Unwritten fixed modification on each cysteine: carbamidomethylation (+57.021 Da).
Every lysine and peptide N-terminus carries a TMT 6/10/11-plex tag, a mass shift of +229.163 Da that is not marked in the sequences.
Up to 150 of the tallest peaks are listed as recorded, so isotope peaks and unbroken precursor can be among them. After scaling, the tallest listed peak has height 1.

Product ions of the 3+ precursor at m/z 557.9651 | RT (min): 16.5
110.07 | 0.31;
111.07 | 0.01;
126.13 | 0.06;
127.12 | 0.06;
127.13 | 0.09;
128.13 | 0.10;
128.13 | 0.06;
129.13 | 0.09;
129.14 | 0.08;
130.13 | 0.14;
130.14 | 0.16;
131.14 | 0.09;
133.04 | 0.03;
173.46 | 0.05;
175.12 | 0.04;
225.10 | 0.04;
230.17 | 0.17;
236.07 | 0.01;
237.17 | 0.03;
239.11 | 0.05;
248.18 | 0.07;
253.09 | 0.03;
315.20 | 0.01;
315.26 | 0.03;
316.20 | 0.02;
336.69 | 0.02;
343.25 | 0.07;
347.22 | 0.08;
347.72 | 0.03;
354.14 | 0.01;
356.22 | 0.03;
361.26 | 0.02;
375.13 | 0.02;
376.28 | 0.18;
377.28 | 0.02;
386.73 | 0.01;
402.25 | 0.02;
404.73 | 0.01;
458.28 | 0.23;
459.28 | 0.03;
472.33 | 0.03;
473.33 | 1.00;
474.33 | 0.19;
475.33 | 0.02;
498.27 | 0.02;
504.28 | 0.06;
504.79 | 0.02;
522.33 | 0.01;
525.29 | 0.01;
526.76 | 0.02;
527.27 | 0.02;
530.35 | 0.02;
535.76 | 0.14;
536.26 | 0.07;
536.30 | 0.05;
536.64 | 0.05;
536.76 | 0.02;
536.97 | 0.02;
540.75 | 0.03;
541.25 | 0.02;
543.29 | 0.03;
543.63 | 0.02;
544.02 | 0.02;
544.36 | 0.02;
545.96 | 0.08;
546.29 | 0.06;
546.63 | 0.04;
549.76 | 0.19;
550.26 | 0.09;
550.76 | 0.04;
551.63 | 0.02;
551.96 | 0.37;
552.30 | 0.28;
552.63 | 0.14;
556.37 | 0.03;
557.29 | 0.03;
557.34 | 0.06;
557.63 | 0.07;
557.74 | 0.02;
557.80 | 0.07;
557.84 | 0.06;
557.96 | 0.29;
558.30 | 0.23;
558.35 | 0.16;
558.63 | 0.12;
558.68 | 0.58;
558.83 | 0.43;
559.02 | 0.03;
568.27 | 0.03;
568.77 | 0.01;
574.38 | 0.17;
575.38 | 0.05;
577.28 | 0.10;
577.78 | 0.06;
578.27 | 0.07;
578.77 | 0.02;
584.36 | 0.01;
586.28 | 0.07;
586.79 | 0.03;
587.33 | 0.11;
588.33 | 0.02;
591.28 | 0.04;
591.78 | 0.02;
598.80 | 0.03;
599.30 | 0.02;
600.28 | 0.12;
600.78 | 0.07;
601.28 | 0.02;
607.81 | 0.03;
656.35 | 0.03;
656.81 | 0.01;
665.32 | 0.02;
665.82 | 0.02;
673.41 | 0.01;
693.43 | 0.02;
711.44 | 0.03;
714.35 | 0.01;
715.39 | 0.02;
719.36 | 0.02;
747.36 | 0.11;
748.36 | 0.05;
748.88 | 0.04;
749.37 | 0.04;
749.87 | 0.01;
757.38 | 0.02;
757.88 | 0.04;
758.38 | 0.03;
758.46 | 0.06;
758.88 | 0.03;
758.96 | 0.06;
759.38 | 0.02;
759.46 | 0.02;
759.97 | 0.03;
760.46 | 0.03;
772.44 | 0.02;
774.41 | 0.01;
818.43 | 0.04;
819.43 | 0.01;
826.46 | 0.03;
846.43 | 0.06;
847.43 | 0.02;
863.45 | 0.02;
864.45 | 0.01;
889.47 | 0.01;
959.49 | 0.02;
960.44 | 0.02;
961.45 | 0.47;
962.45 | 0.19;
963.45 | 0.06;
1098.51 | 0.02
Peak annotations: 110.07 is imm H | 111.07 is imm H 13C | 126.13 is reporter ion | 127.12 is reporter ion | 127.13 is reporter ion | 128.13 is reporter ion | 128.13 is reporter ion | 129.13 is reporter ion | 129.14 is reporter ion | 130.13 is reporter ion | 130.14 is reporter ion | 131.14 is reporter ion | 133.04 is imm C(cam) | 225.10 is int DH-28 | 230.17 is intact tag | 237.17 is y2(2+) | 239.11 is int HT | 253.09 is int DH | 315.26 is a1 | 343.25 is b1 | 347.22 is y4-18(2+) | 347.72 is y4-18(2+) 13C | 354.14 is int DHT | 356.22 is y4(2+) | 375.13 is int CVD | 376.28 is y1 | 377.28 is y1 13C | 404.73 is y5-18(2+) | 458.28 is b2 | 459.28 is b2 13C | 473.33 is y2 | 474.33 is y2 13C | 475.33 is y2 13C2 | 540.75 is b7-18(2+) | 541.25 is b7-18(2+) 13C | 543.29 is y7(2+) | 549.76 is b7(2+) | 550.26 is b7(2+) 13C | 550.76 is b7(2+) 13C2 | 551.96 is prec-18(3+) | 552.30 is prec-18(3+) 13C | 552.63 is prec-18(3+) 13C2 | 556.37 is y3-18 | 557.96 is prec(3+) | 558.30 is prec(3+) 13C | 558.63 is prec(3+) 13C2 | 574.38 is y3 | 575.38 is y3 13C | 587.33 is b3 | 588.33 is b3 13C | 591.28 is b8-18(2+) | 591.78 is b8-18(2+) 13C | 598.80 is y8-18(2+) | 599.30 is y8-18(2+) 13C | 600.28 is b8(2+) | 600.78 is b8(2+) 13C | 601.28 is b8(2+) 13C2 | 607.81 is y8(2+) | 665.32 is y9(2+) | 665.82 is y9(2+) 13C | 693.43 is y4-18 | 711.44 is y4 | 719.36 is a4 | 747.36 is b4 | 748.36 is b4 13C | 818.43 is a5 | 819.43 is a5 13C | 826.46 is y5 | 846.43 is b5 | 847.43 is b5 13C | 961.45 is b6 | 962.45 is b6 13C | 963.45 is b6 13C2 | 1098.51 is b7
Shortlist:
1. LN[Deamidated]ECVDHTPK [99%]
Elemental formula: C66[13C]8H120N16[15N]2O23S | Monoisotopic mass: 1670.8704 Da | Error: +1.9 ppm | Cleavages seen: 9 of 9 | Species: Homo sapiens | Observed mass: 1670.873 Da | Order not shown by the fragments: none

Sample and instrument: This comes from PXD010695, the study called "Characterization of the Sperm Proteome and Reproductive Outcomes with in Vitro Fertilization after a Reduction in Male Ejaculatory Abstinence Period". Biological source: Homo sapiens. Sample details: material: sperm from semen; clinical group: normal. The peptides result from digestion with trypsin. Mass spectrometer Orbitrap Fusion, fragmentation HCD.